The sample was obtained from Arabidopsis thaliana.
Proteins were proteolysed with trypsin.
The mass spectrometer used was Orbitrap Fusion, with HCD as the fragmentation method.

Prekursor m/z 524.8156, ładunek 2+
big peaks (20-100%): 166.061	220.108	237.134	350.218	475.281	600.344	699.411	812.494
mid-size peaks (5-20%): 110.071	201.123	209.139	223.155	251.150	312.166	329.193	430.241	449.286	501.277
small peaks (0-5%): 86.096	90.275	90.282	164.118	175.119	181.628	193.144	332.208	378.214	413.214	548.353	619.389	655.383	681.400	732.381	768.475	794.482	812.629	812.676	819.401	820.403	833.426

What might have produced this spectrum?
1. VHIVVATPGR (confidence 0.99)

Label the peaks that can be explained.
  175.12 y1
  329.19 y3
  430.24 y4
  501.28 y5
  600.34 y6
  699.41 y7
  812.49 y8
  475.28 y9++
  237.13 b2
  350.22 b3
  449.29 b4
  548.35 b5
  619.39 b6
  312.17 y3-NH3
  413.21 y4-NH3
  681.40 y7-H2O
  794.48 y8-H2O
  332.21 b3-H2O
  209.14 a2
  223.16 int(HI-CO)
  251.15 int(HI)
  86.10 imm. L/I
  110.07 imm. H

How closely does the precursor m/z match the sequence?
Calculated m/z 524.8167 implies an error of -2.2 ppm.

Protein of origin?
Putative DEAD-box ATP-dependent RNA helicase 43 (RH43, Q9SZB4), residues 230 to 239 (not unique: other genes encoding it, 4).

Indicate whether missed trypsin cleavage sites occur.
None were missed.